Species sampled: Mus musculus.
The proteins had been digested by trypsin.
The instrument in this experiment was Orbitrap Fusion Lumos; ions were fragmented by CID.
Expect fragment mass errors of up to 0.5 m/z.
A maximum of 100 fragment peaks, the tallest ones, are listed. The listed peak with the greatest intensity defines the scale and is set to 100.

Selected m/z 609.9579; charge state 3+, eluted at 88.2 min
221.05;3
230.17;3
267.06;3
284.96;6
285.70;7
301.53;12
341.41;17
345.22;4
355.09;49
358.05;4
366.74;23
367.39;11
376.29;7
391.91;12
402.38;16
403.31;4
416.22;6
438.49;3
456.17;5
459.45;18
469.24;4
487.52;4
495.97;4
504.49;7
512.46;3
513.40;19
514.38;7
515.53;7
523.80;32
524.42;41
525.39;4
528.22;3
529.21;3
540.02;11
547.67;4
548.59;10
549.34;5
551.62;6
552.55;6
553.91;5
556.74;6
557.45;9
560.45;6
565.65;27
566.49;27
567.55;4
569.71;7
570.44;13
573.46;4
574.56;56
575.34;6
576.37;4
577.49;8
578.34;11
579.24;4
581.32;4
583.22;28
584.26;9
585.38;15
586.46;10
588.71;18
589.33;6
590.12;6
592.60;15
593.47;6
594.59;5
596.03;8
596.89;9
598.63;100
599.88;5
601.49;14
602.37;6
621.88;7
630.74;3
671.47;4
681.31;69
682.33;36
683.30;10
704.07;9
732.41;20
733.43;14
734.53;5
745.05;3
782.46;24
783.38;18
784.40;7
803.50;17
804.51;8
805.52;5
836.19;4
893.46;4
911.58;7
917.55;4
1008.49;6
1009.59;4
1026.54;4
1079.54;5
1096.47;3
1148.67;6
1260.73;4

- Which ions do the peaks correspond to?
  y3 (469.24), y4 (584.26), y5 (681.31), y5(2+) (341.41), y6 (782.46), y6(2+) (391.91), y8(2+) (513.40), y9 (1096.47), y9(2+) (548.59), b4 (585.38), b5 (732.41), b5(2+) (366.74), b6 (803.50), b6(2+) (402.38), b7 (917.55), b7(2+) (459.45), b8(2+) (523.80), b9(2+) (574.56), y5 isotope (682.33), b6 isotope (804.51)

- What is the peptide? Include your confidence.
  {"[TMT6plex]-GLNAM[Oxidation]ANETPDFM[Oxidation]R": "99%"}

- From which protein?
  Nebulin (Neb, A0A571BF58), residues 6782 to 6795; it is shared, with other genes numbering 1.